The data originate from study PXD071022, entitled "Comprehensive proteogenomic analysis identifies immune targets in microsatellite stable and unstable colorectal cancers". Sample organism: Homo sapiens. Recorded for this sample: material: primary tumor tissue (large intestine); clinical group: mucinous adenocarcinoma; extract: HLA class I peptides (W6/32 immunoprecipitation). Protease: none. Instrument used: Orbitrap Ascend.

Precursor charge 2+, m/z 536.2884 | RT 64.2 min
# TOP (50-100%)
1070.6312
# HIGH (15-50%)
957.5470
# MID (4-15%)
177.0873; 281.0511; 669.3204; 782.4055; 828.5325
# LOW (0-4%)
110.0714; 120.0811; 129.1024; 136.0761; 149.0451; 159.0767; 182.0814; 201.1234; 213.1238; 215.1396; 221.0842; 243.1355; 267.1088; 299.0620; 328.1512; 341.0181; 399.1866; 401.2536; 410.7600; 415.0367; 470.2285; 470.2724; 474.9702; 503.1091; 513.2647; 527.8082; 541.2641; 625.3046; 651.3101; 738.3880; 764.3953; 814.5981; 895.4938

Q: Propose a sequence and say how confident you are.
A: APTEAAQIISA (confidence 0.99)

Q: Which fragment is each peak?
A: 159.0767 -> y_2-H2O | 177.0873 -> y_2 | 328.1512 -> int(PTE) | 399.1866 -> b_4 | 470.2285 -> b_5 | 513.2647 -> a_6 | 541.2641 -> b_6 | 651.3101 -> b_7-H2O | 669.3204 -> b_7 | 764.3953 -> b_8-H2O | 782.4055 -> b_8 | 895.4938 -> b_9

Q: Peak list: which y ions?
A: y2.

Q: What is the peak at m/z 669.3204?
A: The peak at m/z 669.3204 is assigned to b_7, which represents the first 7 residues (APTEAAQ), charge 1+.